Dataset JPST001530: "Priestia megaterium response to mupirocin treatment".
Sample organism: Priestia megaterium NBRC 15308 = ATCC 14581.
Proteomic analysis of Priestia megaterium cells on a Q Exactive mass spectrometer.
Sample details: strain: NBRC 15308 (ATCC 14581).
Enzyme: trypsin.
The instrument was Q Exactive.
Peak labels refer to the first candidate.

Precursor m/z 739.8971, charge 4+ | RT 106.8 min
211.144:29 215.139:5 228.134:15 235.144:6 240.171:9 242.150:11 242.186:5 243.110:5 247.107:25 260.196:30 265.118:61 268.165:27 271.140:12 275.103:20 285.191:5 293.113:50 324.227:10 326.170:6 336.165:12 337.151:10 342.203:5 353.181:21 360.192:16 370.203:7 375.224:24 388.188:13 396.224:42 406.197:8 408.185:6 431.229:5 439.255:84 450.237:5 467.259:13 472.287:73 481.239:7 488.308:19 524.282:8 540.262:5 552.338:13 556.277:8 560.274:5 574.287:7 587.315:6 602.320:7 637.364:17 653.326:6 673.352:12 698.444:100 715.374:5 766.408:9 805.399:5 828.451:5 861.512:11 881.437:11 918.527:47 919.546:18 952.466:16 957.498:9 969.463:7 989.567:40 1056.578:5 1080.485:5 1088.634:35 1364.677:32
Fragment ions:
260.20  y2 +IK
375.22  y3 +D
488.31  y4 +I
698.44  y6 +PL
861.51  y7 +Y
918.53  y8 +G
989.57  y9 +A
1088.63  y10 +V
293.11  b2 +EY
406.20  b3 +I
574.29  b5 +PA
673.35  b6 +V
242.19  y2-H2O
275.10  b2-H2O
388.19  b3-H2O
556.28  b5-H2O
265.12  a2
211.14  int. IP
228.13  int. VQ
242.15  int. LQ
243.11  int. QN
268.17  int. PAV
271.14  int. NGV
324.23  int. PLI
342.20  int. LID
396.22  int. PAVQ
431.23  int. GYPL
439.26  int. PLID
467.26  int. PAVQA
524.28  int. PAVQAG
552.34  int. PLIDI
Assignment: EYIPAVQAGLEDALQNGVVAGYPLIDIK [0.90]
Monoisotopic mass: 2955.5593 Da | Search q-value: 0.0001